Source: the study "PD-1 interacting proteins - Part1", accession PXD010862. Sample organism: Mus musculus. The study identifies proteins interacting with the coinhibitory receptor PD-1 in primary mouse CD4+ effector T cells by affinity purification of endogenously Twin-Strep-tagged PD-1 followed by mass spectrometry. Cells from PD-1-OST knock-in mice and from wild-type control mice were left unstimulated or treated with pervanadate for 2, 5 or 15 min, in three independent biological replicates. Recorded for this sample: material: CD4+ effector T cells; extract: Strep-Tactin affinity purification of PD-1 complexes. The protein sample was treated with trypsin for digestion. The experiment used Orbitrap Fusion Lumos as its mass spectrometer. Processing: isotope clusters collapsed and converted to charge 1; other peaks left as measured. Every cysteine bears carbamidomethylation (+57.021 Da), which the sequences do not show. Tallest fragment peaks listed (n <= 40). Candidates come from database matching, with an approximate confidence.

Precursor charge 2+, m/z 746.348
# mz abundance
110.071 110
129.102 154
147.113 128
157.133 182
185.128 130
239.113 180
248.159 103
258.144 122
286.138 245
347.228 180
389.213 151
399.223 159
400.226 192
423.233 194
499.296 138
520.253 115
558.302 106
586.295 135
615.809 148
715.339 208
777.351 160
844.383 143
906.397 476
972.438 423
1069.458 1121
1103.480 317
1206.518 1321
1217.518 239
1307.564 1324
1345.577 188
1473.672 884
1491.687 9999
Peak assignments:
y1	147.113
y3	389.213
y4	520.253
y6	777.351
y7	906.397
y8	1069.458
y9	1206.518
y10	1307.564
b2	185.128
b4	423.233
b5	586.295
b6	715.339
b7	844.383
b8	972.438
b9	1103.480
b10	1217.518
b11	1345.577
y1-H2O	129.102
y2-NH3	258.144
a2	157.133
a5	558.302
p	1491.687
Imm-H	110.071
Assignment: AITHYEEQMNQK (confident, 99%)
Matched intensity: 89%
Bond coverage: 10 of 11
Precursor neutral mass: 1490.681 Da
Residues whose order the peaks leave open: A1-I2